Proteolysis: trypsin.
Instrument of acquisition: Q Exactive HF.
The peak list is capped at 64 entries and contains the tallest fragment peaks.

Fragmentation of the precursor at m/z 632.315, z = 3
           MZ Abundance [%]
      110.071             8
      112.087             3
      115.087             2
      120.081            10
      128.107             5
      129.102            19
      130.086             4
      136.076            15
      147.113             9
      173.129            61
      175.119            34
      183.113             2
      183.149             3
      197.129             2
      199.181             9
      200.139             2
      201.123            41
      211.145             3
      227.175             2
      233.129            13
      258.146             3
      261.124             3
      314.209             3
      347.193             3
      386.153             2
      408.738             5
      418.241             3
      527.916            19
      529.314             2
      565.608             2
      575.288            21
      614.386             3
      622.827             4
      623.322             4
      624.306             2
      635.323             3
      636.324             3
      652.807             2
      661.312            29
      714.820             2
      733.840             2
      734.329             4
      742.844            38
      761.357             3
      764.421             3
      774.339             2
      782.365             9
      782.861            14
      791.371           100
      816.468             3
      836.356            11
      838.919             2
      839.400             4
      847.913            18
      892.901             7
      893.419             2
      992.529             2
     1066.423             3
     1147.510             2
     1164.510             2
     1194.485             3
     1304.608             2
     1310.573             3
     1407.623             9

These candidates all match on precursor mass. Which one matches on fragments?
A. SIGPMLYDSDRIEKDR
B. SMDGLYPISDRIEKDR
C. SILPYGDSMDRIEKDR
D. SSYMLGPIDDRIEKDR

Option: C; peptide: SILPYGDSMDRIEKDR. Matched b and y fragment ions: 7 for A, 5 for B, 11 for C and 4 for D.

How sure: 0.99
Ions assigned: y1 (175.119), y3 (418.241), y6 (816.468), y6++ (408.738), y9++ (575.288), y11++ (661.312), y12++ (742.844), y13++ (791.371), y13+++ (527.916), y14++ (847.913), y14+++ (565.608), b2 (201.123), b3 (314.209), y12-H2O++ (733.840), y12-NH3++ (734.329), y13-H2O++ (782.365), y13-NH3++ (782.861), y14-NH3++ (839.400), b2-H2O (183.113), a2 (173.129), int LP-CO (183.149), int IL-CO (199.181), int LP (211.145), int IL (227.175), int PY-CO (233.129), int EK (258.146), int PY (261.124), imm(R-NH3) (112.087), imm(Y) (136.076)